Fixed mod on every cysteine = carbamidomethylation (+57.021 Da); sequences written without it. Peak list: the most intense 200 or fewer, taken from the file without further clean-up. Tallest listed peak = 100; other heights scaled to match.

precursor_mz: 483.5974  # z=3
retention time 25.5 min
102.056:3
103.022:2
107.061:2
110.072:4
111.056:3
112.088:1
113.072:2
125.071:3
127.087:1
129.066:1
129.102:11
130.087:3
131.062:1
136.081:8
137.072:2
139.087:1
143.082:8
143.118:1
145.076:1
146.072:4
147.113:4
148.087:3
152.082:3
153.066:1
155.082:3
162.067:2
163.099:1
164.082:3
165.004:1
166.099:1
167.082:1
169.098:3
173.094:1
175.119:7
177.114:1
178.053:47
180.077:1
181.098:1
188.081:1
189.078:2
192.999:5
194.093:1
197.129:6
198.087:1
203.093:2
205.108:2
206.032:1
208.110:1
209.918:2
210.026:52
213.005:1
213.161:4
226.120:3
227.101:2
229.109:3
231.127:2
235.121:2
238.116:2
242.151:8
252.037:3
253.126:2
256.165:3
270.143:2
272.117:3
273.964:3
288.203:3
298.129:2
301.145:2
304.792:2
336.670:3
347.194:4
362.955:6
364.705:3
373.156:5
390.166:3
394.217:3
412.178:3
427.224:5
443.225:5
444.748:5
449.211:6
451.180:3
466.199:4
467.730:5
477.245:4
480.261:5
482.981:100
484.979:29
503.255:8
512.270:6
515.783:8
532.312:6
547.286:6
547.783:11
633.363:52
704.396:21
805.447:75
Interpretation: AAVLAAM(+15.99)TATGKAEK (prob. 99%)
Modified residues: oxidation on M7
Chemical formula: C61H109N17O21S
Precursor error: -0.1 ppm
Intensity explained: 37%
Bond coverage: 10 of 14
Protein: Long-chain-fatty-acid--CoA ligase (CHLRE_03g182050v5, A8JH58)
Protein positions: 587-601
Neutral mass: 1447.770 Da
Fragment annotation: y1 147.113, y3 347.194, y5 532.312, y6 633.363, y7 704.396, y8 805.447, y10++ 512.270, y11++ 547.783, b2 143.082, b3 242.151, y1-H2O 129.102, y1-NH3 130.087, y8-H2O++ 394.217, y10-CH4SO++ 480.261, y10-H2O++ 503.255, y11-CH4SO++ 515.783, b2-H2O 125.071, internal TA-H2O 155.082, internal TA 173.094, internal VL 213.161, internal LAA 256.165, imm E 102.056

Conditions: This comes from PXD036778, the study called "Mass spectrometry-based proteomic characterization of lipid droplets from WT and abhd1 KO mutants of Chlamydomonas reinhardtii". The analysed material came from Chlamydomonas reinhardtii. Sample details: material: isolated lipid droplets; treatment: nitrogen starvation; genotype: abhd1-1 knockout. Digested with trypsin. Instrument = Q Exactive HF.